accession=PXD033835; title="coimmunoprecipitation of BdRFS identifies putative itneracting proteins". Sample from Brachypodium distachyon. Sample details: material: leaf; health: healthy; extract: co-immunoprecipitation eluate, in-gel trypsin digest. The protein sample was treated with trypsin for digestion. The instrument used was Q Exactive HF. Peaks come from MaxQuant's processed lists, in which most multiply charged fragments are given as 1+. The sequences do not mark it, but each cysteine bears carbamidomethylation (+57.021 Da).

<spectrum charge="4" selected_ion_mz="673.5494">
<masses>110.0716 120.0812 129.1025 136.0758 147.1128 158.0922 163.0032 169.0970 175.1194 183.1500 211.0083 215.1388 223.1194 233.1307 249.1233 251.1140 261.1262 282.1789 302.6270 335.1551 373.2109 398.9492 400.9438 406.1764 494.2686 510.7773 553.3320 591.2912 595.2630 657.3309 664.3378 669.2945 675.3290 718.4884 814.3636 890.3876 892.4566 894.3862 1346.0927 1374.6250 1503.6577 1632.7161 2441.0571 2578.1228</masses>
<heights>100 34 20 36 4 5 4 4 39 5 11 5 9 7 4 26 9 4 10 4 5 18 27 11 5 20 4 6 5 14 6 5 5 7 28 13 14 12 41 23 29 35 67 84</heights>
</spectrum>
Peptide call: [Acetyl]-AHGDRMTTFEESERESEYGYVR
Match confidence: 0.90
Close rivals: none found
PTMs: acetylation on the N-terminus
Error: +0.7 ppm
Backbone bonds with an ion: 10 of 21
Source protein: V-type proton ATPase catalytic subunit A (LOC100842214, I1GVU2)
Stretches of unproven order: G3-T7, S12-E17, G19-V21
Interpreted peaks: 110.0716 = immonium H, 120.0812 = immonium F, 136.0758 = immonium Y, 158.0922 = y1-NH3, 175.1194 = y1, 223.1194 = a2, 249.1233 = int. TF, 251.1140 = b2, 406.1764 = b7^2, 494.2686 = y4, 657.3309 = y5, 669.2945 = prec-NH3^4, 814.3636 = y20^3, 890.3876 = y14^2, 894.3862 = b8-H2O, 1346.0927 = prec^2, 1374.6250 = y11, 1503.6577 = y12, 1632.7161 = y13, 2441.0571 = y20, 2578.1228 = y21